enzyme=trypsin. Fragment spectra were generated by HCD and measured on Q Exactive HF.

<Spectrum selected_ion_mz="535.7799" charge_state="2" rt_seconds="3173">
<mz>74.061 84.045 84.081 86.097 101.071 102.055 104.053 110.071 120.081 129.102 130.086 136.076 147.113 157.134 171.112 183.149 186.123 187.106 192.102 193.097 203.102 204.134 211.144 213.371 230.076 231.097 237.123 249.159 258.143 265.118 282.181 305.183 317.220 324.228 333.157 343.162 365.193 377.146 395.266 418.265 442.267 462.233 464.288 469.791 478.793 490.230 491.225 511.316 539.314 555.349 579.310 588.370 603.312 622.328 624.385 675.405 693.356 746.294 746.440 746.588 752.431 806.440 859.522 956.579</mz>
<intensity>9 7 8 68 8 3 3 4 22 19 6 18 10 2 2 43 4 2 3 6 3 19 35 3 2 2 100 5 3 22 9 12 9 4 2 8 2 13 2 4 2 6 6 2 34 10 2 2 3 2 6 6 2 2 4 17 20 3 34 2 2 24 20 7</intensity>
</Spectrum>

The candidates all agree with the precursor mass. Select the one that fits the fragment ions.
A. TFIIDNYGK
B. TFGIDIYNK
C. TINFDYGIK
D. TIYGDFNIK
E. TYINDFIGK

E
Count the b and y ions that match: 2 for A, 1 for B, 2 for C, 2 for D and 8 for E.

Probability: 99%
Ion assignments: a1 at 74.061, Imm-K-NH3 at 84.081, Imm-L/I at 86.097, Imm-F at 120.081, y1-H2O at 129.102, y1-NH3 at 130.086, Imm-Y at 136.076, y1 at 147.113, IG internal at 171.112, y2-H2O at 186.123, y2-NH3 at 187.106, y2 at 204.134, ND internal at 230.076, a2 at 237.123, b2 at 265.118, y3 at 317.220, IND internal at 343.162, NDF internal at 377.146, y4 at 464.288, INDF internal at 490.230, y5 at 579.310, y6 at 693.356, y7 at 806.440